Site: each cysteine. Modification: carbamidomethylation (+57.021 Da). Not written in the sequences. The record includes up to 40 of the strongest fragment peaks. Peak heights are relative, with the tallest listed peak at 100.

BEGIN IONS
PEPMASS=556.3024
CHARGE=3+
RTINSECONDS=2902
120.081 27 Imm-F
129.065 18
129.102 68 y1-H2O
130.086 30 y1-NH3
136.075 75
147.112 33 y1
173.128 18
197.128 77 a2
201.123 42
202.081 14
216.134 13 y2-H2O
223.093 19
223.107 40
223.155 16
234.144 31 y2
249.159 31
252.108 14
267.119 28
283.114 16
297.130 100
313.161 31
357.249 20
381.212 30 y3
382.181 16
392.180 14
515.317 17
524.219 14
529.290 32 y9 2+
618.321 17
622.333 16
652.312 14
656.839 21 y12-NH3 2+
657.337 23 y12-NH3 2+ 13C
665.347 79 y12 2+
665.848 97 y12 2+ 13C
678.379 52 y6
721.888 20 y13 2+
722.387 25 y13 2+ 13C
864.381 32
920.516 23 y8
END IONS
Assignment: [-17.0265]-QIISNAHNKPSLFSK
Est. probability: 99%
Other contenders: nothing close
PTMs: cyclisation to pyroglutamate on the N-terminus | Theoretical neutral mass: 1665.8839 Da | Precursor mass error: +0.9 ppm | Explained intensity: 52% | From protein: Nucleoporin NUP60 (NUP60, P39705)

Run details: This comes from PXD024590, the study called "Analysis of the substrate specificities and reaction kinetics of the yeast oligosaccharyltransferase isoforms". Sample origin: Saccharomyces cerevisiae. The study compares the two isoforms of the yeast oligosaccharyltransferase complex, containing either Ost3p or Ost6p, purified from engineered strains that express only one isoform. Mass spectrometry of the purified complexes measured glycosylation site occupancy (after EndoH treatment) and site-specific glycan profiles on the complex glycoproteins Stt3p, Wbp1p and Ost1p. Kinetic assays with synthetic peptides and lipid-linked oligosaccharides were done separately by UPLC. Conditions of this sample: strain: BY4742 derivative; material: purified oligosaccharyltransferase complex; genotype: OST3 complex only (ost6 deletion, OST3 overexpression, OST4-1D4 tag); extract: tryptic peptides, EndoH deglycosylated. Proteolysis: trypsin. Fragmentation: HCD; instrument: Q Exactive.